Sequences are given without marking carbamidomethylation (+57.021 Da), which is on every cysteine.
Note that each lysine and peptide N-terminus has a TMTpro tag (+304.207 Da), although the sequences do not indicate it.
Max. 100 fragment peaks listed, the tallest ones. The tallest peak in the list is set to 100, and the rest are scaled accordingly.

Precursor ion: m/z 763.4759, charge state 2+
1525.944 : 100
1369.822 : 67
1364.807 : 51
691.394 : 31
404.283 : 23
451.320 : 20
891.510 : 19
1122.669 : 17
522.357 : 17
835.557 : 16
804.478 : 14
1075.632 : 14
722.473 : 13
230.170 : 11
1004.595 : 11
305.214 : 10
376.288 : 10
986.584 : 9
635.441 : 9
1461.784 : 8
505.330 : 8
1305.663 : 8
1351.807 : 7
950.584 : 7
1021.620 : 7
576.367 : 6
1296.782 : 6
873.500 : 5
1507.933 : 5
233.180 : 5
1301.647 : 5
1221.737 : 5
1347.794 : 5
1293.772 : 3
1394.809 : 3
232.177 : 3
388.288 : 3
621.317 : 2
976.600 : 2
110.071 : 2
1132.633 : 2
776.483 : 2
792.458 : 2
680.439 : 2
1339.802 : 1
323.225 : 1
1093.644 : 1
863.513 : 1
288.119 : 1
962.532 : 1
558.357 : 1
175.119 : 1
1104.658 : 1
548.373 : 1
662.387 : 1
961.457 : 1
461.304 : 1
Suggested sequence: VTADISLAK
Confidence in the match: tentative, 50%
Alternatives: VTADLSLAK - tentative, 50%
The sequence fits with Ile and with Leu.
Precursor neutral mass: 1524.937 Da
Assigned peaks, assuming the first: internal TAD (288.119); whole tag (305.214); a1 (376.288); b1 (404.283); y1 (451.320); b2 (505.330); y2 (522.357); a3 (548.373); b3-H2O (558.357); b3 (576.367); y3 (635.441); b4 (691.394); y4 (722.473); a5 (776.483); b5 (804.478); y5 (835.557); a6 (863.513); b6-H2O (873.500); b6 (891.510); y6 (950.584); a7 (976.600); b7-H2O (986.584); b7 (1004.595); y7 (1021.620); b8 (1075.632); y8-H2O (1104.658); y8 (1122.669); p (1525.944)

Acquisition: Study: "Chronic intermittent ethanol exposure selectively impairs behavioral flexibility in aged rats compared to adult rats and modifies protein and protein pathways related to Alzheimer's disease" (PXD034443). In terms of species, the sample is from Rattus norvegicus. The sample: material: hippocampus; time: young adult (8 weeks old at start); tmt mix: ethanol gavage and water gavage rats; fraction: 9. The digest was prepared with trypsin. Spectra were acquired on Q Exactive HF.